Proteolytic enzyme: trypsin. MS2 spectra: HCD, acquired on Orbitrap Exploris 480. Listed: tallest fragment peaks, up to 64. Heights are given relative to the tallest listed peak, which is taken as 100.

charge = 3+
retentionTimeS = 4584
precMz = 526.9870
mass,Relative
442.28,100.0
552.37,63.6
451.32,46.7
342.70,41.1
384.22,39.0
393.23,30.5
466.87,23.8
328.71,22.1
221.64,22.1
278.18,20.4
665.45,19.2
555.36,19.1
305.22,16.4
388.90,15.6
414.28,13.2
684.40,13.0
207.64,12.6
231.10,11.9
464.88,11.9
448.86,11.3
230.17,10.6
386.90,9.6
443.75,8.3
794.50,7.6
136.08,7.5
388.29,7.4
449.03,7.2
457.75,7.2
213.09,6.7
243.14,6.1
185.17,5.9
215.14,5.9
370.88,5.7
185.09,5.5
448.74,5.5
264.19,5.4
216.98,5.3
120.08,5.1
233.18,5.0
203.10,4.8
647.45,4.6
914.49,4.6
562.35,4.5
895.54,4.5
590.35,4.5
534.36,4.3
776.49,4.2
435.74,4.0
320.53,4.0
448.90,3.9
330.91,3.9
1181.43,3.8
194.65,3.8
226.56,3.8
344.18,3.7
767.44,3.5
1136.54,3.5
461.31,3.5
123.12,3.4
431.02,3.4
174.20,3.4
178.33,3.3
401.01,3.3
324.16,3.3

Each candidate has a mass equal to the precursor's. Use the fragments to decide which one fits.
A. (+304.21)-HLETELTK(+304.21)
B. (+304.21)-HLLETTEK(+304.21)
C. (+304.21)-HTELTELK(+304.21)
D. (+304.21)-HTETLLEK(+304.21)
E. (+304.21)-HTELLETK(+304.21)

(+304.21)-HLETELTK(+304.21), choice A.

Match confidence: confident
Ion assignments:
- b1, 442.28
- y2, 552.37
- y1, 451.32
- b3²⁺, 342.70
- b4-H2O²⁺, 384.22
- b4²⁺, 393.23
- b1²⁺, 221.64
- b2²⁺, 278.18
- y3, 665.45
- b2, 555.36
- whole tag, 305.22
- a1, 414.28
- b3, 684.40
- internal ET, 231.10
- y4, 794.50
- b5²⁺, 457.75
- internal ET-H2O, 213.09
- internal LE, 243.14
- internal LT, 215.14
- b5-H2O²⁺, 448.74
- internal ET-CO, 203.10
- y3-H2O, 647.45
- b5, 914.49
- y5, 895.54
- y2-H2O, 534.36
- y4-H2O, 776.49
- internal LET, 344.18
- b4-H2O, 767.44